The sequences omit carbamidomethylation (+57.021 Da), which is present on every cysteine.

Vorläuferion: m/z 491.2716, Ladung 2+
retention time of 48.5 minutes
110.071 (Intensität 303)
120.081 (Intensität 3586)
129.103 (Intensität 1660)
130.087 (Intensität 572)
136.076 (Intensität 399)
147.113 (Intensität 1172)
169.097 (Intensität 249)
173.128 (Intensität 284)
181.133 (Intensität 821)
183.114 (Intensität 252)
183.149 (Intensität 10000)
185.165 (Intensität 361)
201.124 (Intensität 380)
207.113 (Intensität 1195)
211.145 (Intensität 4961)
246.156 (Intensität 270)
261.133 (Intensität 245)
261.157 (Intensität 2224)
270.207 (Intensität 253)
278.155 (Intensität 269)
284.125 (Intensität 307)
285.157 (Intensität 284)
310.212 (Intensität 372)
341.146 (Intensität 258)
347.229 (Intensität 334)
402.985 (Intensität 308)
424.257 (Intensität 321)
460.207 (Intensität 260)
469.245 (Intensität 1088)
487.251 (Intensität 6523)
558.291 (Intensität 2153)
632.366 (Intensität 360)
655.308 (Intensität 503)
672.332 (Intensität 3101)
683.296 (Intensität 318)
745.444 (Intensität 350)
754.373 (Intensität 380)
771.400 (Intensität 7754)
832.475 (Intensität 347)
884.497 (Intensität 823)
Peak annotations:
147.113: y1
261.157: y3
487.251: y5
558.291: y6
672.332: y7
771.400: y8
211.145: b2
310.212: b3
424.257: b4
129.103: y1-H2O
130.087: y1-NH3
469.245: y5-H2O
655.308: y7-NH3
754.373: y8-NH3
183.149: a2
169.097: AP internal
284.125: PEG internal
285.157: VNA internal
341.146: PEGG internal
Ranked matches: {"PIVNAPEGGK": "confident"}
Chemical formula: C43H72N12O14
Theoretical neutral mass: 980.5291 Da
Precursor mass error: -0.5 ppm
Bonds covered: 6 of 9
Protein match: Thyroid hormone receptor beta (THRB, P10828)
Position in protein: 254-263
Observed mass: 980.529 Da
Order not fixed by the main ion series: P1-I2, P6-E7

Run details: The sample under study is from Homo sapiens. Fragmentation = HCD.